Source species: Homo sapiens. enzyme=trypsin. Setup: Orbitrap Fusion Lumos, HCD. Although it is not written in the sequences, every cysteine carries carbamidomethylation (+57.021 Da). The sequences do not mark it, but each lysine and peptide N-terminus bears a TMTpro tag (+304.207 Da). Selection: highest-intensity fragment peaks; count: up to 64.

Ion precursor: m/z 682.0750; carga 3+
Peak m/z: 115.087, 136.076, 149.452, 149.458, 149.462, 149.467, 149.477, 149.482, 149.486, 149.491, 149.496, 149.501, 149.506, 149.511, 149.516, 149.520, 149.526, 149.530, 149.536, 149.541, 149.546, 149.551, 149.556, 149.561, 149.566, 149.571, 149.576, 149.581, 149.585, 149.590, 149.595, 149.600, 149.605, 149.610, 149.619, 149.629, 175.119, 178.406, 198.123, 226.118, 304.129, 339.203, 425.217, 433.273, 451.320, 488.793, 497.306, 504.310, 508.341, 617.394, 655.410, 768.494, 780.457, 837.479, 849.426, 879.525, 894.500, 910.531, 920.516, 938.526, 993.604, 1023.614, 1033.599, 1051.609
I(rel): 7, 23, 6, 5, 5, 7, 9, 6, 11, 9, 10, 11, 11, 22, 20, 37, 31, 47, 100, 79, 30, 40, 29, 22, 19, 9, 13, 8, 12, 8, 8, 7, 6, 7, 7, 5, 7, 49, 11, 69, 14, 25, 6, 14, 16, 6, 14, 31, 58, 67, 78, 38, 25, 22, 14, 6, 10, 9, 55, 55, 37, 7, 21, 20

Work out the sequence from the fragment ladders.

The precursor sits at m/z 682.0750 with charge 3+, so the neutral mass is 2043.203 Da.

y series from the C-terminal end, starting value H2O + H+ (19.018):
y1 451.320: +432.302 = K(+304.21)
y2 508.341: +57.021 = G
y3 655.410: +147.069 = F
y4 768.494: +113.084 = L/I
y6 993.604: +225.110 = a gap that could be P + Q
Whole peptide (MH+) minus the last y ion: 1050.61 = a gap that this step does not resolve

Stepping through the b ions from the N-terminus, beginning from a proton (1.007):
b1 433.273: +432.266 = Q with the terminal +304.21
b2 504.310: +71.037 = A
b3 617.394: +113.084 = L/I
b4 780.457: +163.063 = Y
b5 837.479: +57.022 = G
b6 938.526: +101.047 = T
b7 1051.609: +113.083 = L/I

Combined: QALYGTL{225.110}LFGK. These steps give only the mass of each gap. Leu and Ile weigh the same, so both are written L.

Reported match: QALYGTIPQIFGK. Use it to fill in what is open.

225.110: PQ, 225.111 by calculation
The peptide's calculated mass is 2043.201 Da.

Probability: 99%
Fragment matches:
136.076 immonium Y
339.203 IPQ internal
433.273 b1
451.320 y1
488.793 y6-NH3^2+
497.306 y6^2+
504.310 b2
508.341 y2
617.394 b3
655.410 y3
768.494 y4
780.457 b4
837.479 b5
879.525 y5-NH3
910.531 a6
920.516 b6-H2O
938.526 b6
993.604 y6
1023.614 a7
1033.599 b7-H2O
1051.609 b7